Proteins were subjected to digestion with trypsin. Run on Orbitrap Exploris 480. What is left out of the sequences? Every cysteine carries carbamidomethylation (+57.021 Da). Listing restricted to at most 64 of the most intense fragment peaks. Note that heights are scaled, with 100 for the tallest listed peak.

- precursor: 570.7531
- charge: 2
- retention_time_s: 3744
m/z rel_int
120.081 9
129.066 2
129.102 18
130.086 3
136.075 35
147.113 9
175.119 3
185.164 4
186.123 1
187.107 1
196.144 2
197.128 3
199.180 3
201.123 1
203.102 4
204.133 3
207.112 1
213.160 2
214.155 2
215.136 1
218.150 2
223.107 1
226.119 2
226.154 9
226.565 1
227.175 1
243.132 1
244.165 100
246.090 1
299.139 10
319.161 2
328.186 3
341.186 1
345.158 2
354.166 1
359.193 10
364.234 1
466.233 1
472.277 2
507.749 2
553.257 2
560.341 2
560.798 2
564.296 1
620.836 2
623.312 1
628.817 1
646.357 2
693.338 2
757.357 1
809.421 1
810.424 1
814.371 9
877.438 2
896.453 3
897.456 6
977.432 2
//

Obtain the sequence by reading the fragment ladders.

The neutral mass is 1139.492 Da for the 2+ precursor at m/z 570.7531.

y ions: C-terminus first, starting mass water plus a proton (19.018):
y1 147.113: +128.095 = K
y2 204.133: +57.020 = G
y3 319.161: +115.028 = D
y4 466.233: +147.072 = F
y5 553.257: +87.024 = S
y7 757.357: +204.100 = possibly F + G (order not shown)
y8 814.371: +57.014 = G
y9 977.432: +163.061 = Y
Gap between the last y ion and the whole peptide (MH+): 163.07 = Y

Combined: YYG<gap 204.100>SFDGK. These steps give only the mass of each gap.

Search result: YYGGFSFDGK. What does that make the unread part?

204.100 = GF (calculated 204.090)
Calculated mass 1139.492 Da; observed 1139.492 Da.

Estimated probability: 99%
Annotated peaks:
120.081 → immonium F
129.102 → y1-H2O
130.086 → y1-NH3
136.075 → immonium Y
147.113 → y1
186.123 → y2-H2O
187.107 → y2-NH3
204.133 → y2
299.139 → a2
319.161 → y3
466.233 → y4
553.257 → y5
757.357 → y7
814.371 → y8
977.432 → y9